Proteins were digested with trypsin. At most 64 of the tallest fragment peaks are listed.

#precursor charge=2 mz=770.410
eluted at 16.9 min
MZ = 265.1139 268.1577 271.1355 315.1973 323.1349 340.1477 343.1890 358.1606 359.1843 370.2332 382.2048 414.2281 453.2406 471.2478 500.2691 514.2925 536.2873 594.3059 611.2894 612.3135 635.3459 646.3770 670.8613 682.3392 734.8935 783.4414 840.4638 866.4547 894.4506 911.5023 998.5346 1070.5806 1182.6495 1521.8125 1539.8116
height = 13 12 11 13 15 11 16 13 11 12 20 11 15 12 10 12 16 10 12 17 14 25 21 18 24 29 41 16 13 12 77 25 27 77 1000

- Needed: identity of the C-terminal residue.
  Arginine (R)

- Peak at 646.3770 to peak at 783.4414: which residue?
  They sit 137.0644 apart, and that matches histidine (H) (residue mass 137.0589).

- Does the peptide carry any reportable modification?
  Negative.

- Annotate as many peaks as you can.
  646.3770 y6 | 783.4414 y7 | 840.4638 y8 | 911.5023 y9 | 998.5346 y10 | 1182.6495 y12 | 635.3459 y13++ | 670.8613 y14++ | 734.8935 y15++ | 271.1355 b3 | 471.2478 b5 | 894.4506 b10 | 453.2406 b5-H2O | 682.3392 b8-H2O | 1539.8116 prec

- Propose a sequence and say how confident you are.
  AQASLASAGHSTAVLR - very high

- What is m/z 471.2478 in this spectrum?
  It is b5 at m/z 471.2478: the first 5 residues (AQASL), charge 1+.

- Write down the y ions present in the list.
  y6, y7, y8, y9, y10, y12, y13, y14 and y15.

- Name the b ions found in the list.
  b3, b5 and b10.